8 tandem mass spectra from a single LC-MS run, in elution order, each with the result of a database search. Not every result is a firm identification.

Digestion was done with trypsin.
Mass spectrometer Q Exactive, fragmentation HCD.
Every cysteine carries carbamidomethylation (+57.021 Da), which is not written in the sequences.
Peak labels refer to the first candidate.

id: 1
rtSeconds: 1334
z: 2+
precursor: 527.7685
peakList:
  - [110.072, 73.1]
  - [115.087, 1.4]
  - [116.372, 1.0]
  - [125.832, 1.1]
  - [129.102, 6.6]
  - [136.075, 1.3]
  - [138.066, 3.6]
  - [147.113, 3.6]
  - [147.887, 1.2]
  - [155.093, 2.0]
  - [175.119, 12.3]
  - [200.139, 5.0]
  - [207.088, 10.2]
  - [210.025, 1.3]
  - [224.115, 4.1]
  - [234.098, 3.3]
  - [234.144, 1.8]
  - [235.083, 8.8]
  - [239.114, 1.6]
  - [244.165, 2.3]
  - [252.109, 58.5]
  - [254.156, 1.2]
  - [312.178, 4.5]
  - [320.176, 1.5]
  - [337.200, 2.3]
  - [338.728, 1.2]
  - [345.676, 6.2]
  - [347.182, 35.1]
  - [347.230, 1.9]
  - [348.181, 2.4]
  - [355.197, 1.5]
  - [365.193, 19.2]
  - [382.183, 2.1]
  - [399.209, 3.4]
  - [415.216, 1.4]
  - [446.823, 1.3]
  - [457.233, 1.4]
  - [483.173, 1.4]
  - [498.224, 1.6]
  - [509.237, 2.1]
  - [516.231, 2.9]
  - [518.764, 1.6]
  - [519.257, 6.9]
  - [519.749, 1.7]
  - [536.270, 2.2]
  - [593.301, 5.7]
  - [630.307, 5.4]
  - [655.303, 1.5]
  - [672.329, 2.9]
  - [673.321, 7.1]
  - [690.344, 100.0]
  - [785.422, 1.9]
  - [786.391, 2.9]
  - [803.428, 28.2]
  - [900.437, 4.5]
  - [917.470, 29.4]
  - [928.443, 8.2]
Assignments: [(175.119, "y1 +R"), (312.178, "y2 +H"), (399.209, "y3 +S"), (536.270, "y4 +H"), (690.344, "y6 +PG"), (345.676, "y6(2+)"), (803.428, "y7 +I"), (917.470, "y8 +N"), (252.109, "b2 +HN"), (365.193, "b3 +I"), (382.183, "y3-17"), (672.329, "y6-18"), (673.321, "y6-17"), (785.422, "y7-18"), (900.437, "y8-17"), (234.098, "b2-18"), (235.083, "b2-17"), (347.182, "b3-18"), (224.115, "a2"), (337.200, "a3"), (518.764, "precursor-18(2+)"), (519.257, "precursor-17(2+)"), (516.231, "int(PGHSH)"), (110.072, "Imm-H")]
Suggested sequence: HNIPGHSHR - firm, 99%
Modifications: none | Elemental formula: C44H67N19O12 | Calculated mass: 1053.5217 Da | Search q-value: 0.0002 | Stretches of unproven order: P4-G5

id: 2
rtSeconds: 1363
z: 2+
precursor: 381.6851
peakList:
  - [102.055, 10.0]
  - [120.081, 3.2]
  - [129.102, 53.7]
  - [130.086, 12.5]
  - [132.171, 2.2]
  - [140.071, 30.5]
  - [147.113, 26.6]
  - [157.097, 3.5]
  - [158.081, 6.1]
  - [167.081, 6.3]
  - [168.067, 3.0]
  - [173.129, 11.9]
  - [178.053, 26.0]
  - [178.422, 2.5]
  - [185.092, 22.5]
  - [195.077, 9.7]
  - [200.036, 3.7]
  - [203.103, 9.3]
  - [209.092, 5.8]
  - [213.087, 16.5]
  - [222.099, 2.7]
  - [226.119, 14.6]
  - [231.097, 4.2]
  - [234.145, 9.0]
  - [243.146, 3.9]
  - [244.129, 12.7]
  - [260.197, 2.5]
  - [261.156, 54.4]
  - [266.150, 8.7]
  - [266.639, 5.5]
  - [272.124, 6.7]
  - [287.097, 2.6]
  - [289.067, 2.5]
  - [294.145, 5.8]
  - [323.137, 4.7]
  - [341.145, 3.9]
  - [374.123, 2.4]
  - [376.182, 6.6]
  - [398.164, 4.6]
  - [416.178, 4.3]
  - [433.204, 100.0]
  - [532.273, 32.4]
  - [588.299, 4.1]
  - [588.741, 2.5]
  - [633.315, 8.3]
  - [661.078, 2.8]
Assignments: [(147.113, "y1 +K"), (261.156, "y2 +N"), (376.182, "y3 +D"), (433.204, "y4 +G"), (532.273, "y5 +V"), (266.639, "y5(2+)"), (633.315, "y6 +T"), (231.097, "b2 +ET"), (129.102, "y1-18"), (130.086, "y1-17"), (243.146, "y2-18"), (244.129, "y2-17"), (416.178, "y4-17"), (213.087, "b2-18"), (102.055, "a1"), (203.103, "a2"), (157.097, "int(VG)"), (272.124, "int(VGD)"), (287.097, "int(GDN)")]
Suggested sequence: ETVGDNK - firm, 99%
Modifications: none | Elemental formula: C30H51N9O14 | Calculated mass: 761.3555 Da | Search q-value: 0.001 | Stretches of unproven order: none

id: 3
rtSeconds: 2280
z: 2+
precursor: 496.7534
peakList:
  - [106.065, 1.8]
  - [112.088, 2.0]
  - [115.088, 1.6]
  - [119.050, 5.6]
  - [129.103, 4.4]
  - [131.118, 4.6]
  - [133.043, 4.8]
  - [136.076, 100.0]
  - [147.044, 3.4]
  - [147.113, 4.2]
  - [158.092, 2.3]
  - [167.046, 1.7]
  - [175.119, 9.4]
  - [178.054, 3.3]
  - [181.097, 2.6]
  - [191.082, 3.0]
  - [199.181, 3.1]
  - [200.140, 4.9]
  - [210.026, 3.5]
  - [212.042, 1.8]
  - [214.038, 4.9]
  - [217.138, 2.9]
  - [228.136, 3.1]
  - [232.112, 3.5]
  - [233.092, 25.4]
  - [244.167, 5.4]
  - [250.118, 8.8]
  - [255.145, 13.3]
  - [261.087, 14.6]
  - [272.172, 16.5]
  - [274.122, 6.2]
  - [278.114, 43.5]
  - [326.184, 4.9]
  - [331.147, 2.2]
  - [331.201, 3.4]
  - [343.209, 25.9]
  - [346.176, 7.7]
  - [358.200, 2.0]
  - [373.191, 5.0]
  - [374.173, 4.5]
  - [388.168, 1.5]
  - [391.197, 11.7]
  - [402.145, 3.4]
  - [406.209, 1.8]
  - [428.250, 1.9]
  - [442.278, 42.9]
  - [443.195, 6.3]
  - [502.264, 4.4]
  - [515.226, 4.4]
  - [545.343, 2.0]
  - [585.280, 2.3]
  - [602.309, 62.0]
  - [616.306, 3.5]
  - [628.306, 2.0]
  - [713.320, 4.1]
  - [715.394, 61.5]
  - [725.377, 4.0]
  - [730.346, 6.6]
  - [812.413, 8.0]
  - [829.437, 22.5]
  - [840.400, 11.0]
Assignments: [(175.119, "y1 +R"), (272.172, "y2 +P"), (343.209, "y3 +A"), (442.278, "y4 +V"), (602.309, "y5 +C"), (715.394, "y6 +L"), (358.200, "y6(2+)"), (829.437, "y7 +N"), (278.114, "b2 +YN"), (391.197, "b3 +L"), (158.092, "y1-17"), (255.145, "y2-17"), (326.184, "y3-17"), (585.280, "y5-17"), (812.413, "y7-17"), (261.087, "b2-17"), (373.191, "b3-18"), (374.173, "b3-17"), (250.118, "a2"), (200.140, "int(NL-28)"), (228.136, "int(NL)"), (274.122, "int(LC)"), (331.147, "int(CVA)"), (388.168, "int(NLC)"), (112.088, "Imm-R-17"), (133.043, "Imm-C(cam)"), (136.076, "Imm-Y")]
Suggested sequence: YNLCVAPR - firm, 99%
Modifications: only the fixed ones | Elemental formula: C43H69N13O12S | Calculated mass: 991.4909 Da | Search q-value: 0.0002 | Stretches of unproven order: none

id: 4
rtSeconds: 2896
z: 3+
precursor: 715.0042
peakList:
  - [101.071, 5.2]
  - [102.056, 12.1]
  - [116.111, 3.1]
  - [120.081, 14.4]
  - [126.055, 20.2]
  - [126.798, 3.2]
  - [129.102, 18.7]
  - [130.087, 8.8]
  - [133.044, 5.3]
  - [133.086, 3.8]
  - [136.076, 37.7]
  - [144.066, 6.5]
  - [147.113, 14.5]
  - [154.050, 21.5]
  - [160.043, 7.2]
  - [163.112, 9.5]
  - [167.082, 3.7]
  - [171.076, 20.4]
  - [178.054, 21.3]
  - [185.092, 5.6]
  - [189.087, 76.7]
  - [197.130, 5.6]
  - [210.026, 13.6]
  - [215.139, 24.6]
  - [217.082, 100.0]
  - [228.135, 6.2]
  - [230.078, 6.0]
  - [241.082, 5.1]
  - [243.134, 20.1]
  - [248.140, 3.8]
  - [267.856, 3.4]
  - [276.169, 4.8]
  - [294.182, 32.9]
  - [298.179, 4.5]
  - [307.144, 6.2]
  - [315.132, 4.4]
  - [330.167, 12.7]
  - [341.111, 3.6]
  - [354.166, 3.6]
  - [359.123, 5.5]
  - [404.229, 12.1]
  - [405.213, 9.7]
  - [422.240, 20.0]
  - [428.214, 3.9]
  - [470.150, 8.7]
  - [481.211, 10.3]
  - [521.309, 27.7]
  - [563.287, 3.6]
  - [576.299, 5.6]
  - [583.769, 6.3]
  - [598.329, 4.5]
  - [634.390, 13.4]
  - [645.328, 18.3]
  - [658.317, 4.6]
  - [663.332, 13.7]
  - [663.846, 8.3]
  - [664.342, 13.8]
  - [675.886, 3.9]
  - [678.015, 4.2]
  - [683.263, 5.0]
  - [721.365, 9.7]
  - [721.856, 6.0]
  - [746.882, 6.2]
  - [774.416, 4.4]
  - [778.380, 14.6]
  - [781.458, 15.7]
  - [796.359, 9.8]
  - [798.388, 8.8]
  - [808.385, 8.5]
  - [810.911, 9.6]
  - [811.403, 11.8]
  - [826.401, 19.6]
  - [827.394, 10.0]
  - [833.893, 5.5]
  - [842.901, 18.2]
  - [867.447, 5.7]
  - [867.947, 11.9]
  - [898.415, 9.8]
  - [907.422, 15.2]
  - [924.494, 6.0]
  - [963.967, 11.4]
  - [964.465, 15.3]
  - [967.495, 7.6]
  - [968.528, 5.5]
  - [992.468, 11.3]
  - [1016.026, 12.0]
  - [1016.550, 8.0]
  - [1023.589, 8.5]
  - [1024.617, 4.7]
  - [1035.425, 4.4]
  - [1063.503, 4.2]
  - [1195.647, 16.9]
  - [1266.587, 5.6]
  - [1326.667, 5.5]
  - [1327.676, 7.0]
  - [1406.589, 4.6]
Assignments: [(147.113, "y1 +K"), (294.182, "y2 +F"), (422.240, "y3 +Q"), (521.309, "y4 +V"), (634.390, "y5 +I"), (781.458, "y6 +F"), (1023.589, "y8 +NK"), (1195.647, "y10 +GD"), (598.329, "y10(2+)"), (1326.667, "y11 +M"), (663.846, "y11(2+)"), (721.365, "y12(2+) +D"), (778.380, "y13(2+) +N"), (842.901, "y14(2+) +E"), (907.422, "y15(2+) +E"), (963.967, "y16(2+) +L"), (217.082, "b2 +SE"), (330.167, "b3 +L"), (129.102, "y1-18"), (130.087, "y1-17"), (276.169, "y2-18"), (404.229, "y3-18"), (405.213, "y3-17"), (833.893, "y14-18(2+)"), (898.415, "y15-18(2+)"), (189.087, "a2"), (215.139, "int(EL-28)"), (228.135, "int(VQ)"), (230.078, "int(ND)"), (243.134, "int(EL)"), (101.071, "Imm-Q"), (102.056, "Imm-E"), (120.081, "Imm-F"), (964.465, "y16(2+) iso1"), (1327.676, "y11 iso1")]
Suggested sequence: SELEENDMGDNKFIVQFK - firm, 99%
Modifications: none | Elemental formula: C93H143N23O33S | Calculated mass: 2141.9939 Da | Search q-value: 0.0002 | Stretches of unproven order: S1-E2, G9-D10, N11-K12

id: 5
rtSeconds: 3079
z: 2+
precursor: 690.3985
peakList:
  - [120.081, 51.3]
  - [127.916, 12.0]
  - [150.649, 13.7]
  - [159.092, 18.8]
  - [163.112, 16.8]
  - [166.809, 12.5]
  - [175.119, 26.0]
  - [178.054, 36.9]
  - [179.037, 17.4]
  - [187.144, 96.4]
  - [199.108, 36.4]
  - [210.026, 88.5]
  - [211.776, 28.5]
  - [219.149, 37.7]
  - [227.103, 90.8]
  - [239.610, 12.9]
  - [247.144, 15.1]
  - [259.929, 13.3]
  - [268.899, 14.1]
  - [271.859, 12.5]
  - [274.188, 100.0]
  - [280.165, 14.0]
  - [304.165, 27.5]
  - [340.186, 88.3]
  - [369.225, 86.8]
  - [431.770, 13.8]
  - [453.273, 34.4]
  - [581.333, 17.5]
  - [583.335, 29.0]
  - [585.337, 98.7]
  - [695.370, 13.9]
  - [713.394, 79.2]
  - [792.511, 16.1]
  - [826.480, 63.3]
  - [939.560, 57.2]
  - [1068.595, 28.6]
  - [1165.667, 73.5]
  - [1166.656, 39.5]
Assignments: [(175.119, "y1 +R"), (274.188, "y2 +V"), (585.337, "y5 +PVD"), (713.394, "y6 +Q"), (826.480, "y7 +I"), (939.560, "y8 +L"), (1068.595, "y9 +E"), (1165.667, "y10 +P"), (583.335, "y10(2+)"), (187.144, "a2"), (199.108, "int(PE-28)"), (227.103, "int(PE)"), (340.186, "int(IPE)"), (453.273, "int(IPEL)"), (581.333, "int(PELIQ)")]
Suggested sequence: TIPELIQPVDVR - firm, 99%
Modifications: none | Elemental formula: C62H106N16O19 | Calculated mass: 1378.7820 Da | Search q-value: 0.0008 | Stretches of unproven order: T1-I2, P8-D10

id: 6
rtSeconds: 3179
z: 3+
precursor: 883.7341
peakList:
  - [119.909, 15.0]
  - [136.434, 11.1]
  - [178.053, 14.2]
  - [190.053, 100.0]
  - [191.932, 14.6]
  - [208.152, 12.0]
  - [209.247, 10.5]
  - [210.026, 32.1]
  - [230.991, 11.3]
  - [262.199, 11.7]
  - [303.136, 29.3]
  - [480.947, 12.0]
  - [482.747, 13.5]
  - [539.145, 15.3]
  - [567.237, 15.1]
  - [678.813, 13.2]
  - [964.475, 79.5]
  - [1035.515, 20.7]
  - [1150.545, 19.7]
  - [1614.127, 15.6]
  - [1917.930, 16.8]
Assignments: [(964.475, "y8"), (482.747, "y8(2+)"), (1035.515, "y9 +A"), (1150.545, "y10 +D"), (190.053, "b1 +[Acetyl]-M[Oxidation]"), (303.136, "b2 +I"), (567.237, "b4 +YT")]
Suggested sequence: [Acetyl]-M[Oxidation]IYTDPTTGATTSTDAPSTNYLNR - good, 90%
Modifications: acetylation on the N-terminus and oxidation on M1 | Elemental formula: C111H173N29O44S | Calculated mass: 2648.1912 Da | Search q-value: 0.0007 | Stretches of unproven order: Y3-T4, D5-T14, P17-R24

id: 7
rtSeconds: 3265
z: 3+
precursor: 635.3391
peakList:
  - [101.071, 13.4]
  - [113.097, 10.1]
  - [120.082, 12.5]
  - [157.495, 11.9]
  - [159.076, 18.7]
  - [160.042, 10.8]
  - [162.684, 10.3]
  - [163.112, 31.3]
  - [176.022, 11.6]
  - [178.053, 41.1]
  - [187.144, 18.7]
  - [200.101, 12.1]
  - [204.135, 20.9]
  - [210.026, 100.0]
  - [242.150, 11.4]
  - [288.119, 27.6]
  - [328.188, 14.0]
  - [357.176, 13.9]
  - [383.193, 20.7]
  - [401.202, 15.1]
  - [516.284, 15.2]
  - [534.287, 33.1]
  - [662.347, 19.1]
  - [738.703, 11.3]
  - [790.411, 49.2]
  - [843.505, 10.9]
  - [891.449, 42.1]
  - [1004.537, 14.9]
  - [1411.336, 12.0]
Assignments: [(204.135, "y2 +GK"), (534.287, "y6"), (662.347, "y7 +Q"), (790.411, "y9 +GA"), (891.449, "y10 +T"), (1004.537, "y11 +L"), (288.119, "b3 +ADT"), (401.202, "b4 +I"), (516.284, "y6-18"), (383.193, "b4-18"), (159.076, "a2"), (200.101, "int(AQ)"), (328.188, "int(IVD)"), (101.071, "Imm-Q")]
Suggested sequence: ADTIVDIATLTGAQGTATGK - good, 90%
Modifications: none | Elemental formula: C80H138N22O31 | Calculated mass: 1902.9898 Da | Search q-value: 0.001 | Stretches of unproven order: A1-T3, V5-T9, G12-A13, G15-T18, G19-K20

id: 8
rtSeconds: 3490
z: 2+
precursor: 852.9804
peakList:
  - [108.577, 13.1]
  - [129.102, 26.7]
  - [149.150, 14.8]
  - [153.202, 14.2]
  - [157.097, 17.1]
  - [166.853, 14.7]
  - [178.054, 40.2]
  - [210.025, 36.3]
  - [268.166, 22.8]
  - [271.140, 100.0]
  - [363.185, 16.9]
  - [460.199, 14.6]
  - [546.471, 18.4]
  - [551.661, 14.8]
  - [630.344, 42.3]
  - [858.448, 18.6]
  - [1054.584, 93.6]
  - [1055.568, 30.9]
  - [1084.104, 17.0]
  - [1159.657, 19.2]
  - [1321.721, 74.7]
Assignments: [(363.185, "y3 +SEK"), (630.344, "y6 +PAV"), (858.448, "y8 +DL"), (1054.584, "y10 +PV"), (1321.721, "y13 +PGL"), (157.097, "b2 +GV"), (271.140, "b3 +N"), (129.102, "a2"), (268.166, "int(LPG)")]
Suggested sequence: GVNLPGLPVDLPAVSEK - fair, 70% / GVNLPGIPVDLPAVSEK - speculative, 20%